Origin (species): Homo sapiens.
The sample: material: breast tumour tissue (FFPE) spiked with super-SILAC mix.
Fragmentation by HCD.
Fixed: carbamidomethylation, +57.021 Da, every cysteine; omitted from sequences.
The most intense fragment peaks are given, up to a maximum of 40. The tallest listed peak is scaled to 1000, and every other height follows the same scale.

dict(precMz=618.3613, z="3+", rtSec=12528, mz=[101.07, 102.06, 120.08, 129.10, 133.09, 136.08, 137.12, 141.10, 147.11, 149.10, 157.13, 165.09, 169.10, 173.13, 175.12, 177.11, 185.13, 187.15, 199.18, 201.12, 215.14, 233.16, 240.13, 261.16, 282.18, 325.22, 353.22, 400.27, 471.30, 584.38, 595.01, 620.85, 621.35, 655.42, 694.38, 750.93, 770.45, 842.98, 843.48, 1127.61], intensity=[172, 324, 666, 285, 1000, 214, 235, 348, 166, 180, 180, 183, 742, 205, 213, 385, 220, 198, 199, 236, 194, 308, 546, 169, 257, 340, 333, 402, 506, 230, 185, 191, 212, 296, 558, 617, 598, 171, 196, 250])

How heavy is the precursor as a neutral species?
The expression (m/z − 1.00728) × 3 evaluates to 1852.062 Da.

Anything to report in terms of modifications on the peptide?
Modifications to report: none.

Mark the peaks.
y1 175.12 | y3 400.27 | y4 471.30 | y5 584.38 | y6 655.42 | y7 770.45 | y10 1127.61 | y11 2+ 620.85 | y12 2+ 694.38 | y13 2+ 750.93 | y15 2+ 842.98 | b2 169.10 | b3 240.13 | b4 353.22 | a2 141.10 | a4 325.22 | AI-CO internal 157.13 | AI internal 185.13 | IF-CO internal 233.16 | IF internal 261.16 | PAI internal 282.18 | imm. E 102.06 | imm. F 120.08 | y11 2+ isotope 621.35 | y15 2+ isotope 843.48

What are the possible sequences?
* APAIIFIDELDAIAPKR (prob. 99%)